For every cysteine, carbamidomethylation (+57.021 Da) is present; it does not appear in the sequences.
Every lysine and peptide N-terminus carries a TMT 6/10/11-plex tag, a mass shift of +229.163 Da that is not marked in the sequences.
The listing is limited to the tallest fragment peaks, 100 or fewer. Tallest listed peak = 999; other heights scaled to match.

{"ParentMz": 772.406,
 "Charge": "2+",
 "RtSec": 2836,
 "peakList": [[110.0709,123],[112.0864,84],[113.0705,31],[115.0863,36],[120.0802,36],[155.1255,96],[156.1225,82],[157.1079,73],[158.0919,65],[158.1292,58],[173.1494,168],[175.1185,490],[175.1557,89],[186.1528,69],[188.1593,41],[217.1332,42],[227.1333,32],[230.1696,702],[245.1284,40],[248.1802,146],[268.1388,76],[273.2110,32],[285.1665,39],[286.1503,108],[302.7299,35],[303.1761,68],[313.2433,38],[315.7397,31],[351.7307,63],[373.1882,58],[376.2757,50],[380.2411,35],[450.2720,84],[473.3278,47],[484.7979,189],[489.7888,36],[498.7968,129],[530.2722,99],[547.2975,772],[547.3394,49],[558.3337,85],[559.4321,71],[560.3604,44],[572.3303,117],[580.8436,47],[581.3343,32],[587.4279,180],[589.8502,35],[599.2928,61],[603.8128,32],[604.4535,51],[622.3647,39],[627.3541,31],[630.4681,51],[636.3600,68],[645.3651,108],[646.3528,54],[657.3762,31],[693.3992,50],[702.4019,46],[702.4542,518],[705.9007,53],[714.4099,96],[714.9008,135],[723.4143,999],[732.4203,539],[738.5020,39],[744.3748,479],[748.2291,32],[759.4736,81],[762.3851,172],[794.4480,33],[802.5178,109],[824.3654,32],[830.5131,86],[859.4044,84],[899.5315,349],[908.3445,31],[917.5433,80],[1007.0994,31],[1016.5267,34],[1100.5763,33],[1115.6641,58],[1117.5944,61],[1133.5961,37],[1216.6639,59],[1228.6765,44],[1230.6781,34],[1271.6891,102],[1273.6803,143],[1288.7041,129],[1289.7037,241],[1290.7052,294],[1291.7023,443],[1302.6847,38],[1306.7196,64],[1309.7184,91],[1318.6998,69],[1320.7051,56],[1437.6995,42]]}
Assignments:
- 175.1185: y1
- 303.1761: y2
- 547.2975: y4
- 587.4279: b1
- 702.4542: b2
- 759.4736: b3
- 830.5131: b4
- 157.1079: y1-H2O
- 158.0919: y1-NH3
- 285.1665: y2-H2O
- 286.1503: y2-NH3
- 530.2722: y4-NH3
- 744.3748: y7-H3PO4
- 859.4044: y8-H3PO4
- 899.5315: b5-H3PO4
- 450.2720: b5-H3PO4 2+
- 498.7968: b6-H3PO4 2+
- 572.3303: b7-H3PO4 2+
- 636.3600: b8-H3PO4 2+
- 559.4321: a1
- 802.5178: a4
- 723.4143: precursor-H3PO4 2+
- 217.1332: PF-CO internal
- 245.1284: PF internal
- 373.1882: PFQ internal
- 112.0864: imm(R-NH3)
- 120.0802: imm(F)
- 230.1696: cleaved tag
Candidate sequences: {"KDGAS[Phospho]PFQR": "very high"}
Mods: phosphorylation on S5
Chemical formula: C59[13C]8H109N16[15N]2O21P
Monoisotopic mass: 1542.7961 Da
Matched intensity: 51%
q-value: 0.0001

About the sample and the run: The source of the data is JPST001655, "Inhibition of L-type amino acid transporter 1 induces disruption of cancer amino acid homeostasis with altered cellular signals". Biological source: Homo sapiens. Phosphoproteomics of three human biliary tract cancer cell lines treated briefly with the LAT1 inhibitor JPH203 versus untreated controls. Cells were treated for 15 or 30 minutes to find immediate phosphorylation signaling changes. Recorded for this sample: material: biliary tract cancer cells; strain: KKU-100; time: 15 min; extract: Fe(III)-IMAC phosphopeptide enrichment. The enzyme used for digestion was trypsin. Source instrument: Q Exactive.